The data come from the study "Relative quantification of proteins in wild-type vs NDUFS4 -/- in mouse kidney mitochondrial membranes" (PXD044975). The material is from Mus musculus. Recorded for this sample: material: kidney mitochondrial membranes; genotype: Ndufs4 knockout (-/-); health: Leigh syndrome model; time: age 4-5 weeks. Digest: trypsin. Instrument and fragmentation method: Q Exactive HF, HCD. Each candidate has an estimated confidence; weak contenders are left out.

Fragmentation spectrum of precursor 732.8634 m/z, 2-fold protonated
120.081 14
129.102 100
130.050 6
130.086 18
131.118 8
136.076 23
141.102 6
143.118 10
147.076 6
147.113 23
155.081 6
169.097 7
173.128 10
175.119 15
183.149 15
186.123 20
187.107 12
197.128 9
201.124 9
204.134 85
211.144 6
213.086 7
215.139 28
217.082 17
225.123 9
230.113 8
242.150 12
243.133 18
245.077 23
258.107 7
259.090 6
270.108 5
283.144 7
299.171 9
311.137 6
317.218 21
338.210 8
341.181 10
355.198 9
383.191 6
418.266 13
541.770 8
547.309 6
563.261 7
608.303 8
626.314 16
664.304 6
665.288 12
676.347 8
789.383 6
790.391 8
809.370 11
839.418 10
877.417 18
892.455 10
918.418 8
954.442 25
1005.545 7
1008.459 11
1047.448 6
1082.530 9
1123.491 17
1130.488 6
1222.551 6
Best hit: (pyro)-QASLKDYEETIGK
Probability: 99%
PTMs: cyclisation to pyroglutamate on the N-terminus
Chemical formula: C64H101N15O24
Precursor error: -1.5 ppm
Cleavages seen: 10 of 12
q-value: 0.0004
Observed mass: 1463.712 Da
Assignments:
120.081 14 = unknown
129.102 100 = y1-H2O
130.050 6 = unknown
130.086 18 = y1-NH3
131.118 8 = unknown
136.076 23 = imm. Y
141.102 6 = unknown
143.118 10 = unknown
147.076 6 = unknown
147.113 23 = y1
155.081 6 = a2
169.097 7 = unknown
173.128 10 = unknown
175.119 15 = unknown
183.149 15 = unknown
186.123 20 = y2-H2O
187.107 12 = y2-NH3
197.128 9 = unknown
201.124 9 = unknown
204.134 85 = y2
211.144 6 = unknown
213.086 7 = unknown
215.139 28 = unknown
217.082 17 = unknown
225.123 9 = unknown
230.113 8 = unknown
242.150 12 = unknown
243.133 18 = unknown
245.077 23 = unknown
258.107 7 = unknown
259.090 6 = unknown
270.108 5 = b3
283.144 7 = unknown
299.171 9 = unknown
311.137 6 = unknown
317.218 21 = y3
338.210 8 = unknown
341.181 10 = unknown
355.198 9 = a4
383.191 6 = b4
418.266 13 = y4
541.770 8 = y9^2
547.309 6 = y5
563.261 7 = unknown
608.303 8 = b6-H2O
626.314 16 = b6
664.304 6 = unknown
665.288 12 = unknown
676.347 8 = y6
789.383 6 = b7
790.391 8 = unknown
809.370 11 = unknown
839.418 10 = y7
877.417 18 = unknown
892.455 10 = unknown
918.418 8 = b8
954.442 25 = y8
1005.545 7 = unknown
1008.459 11 = unknown
1047.448 6 = b9
1082.530 9 = y9
1123.491 17 = unknown
1130.488 6 = b10-H2O
1222.551 6 = unknown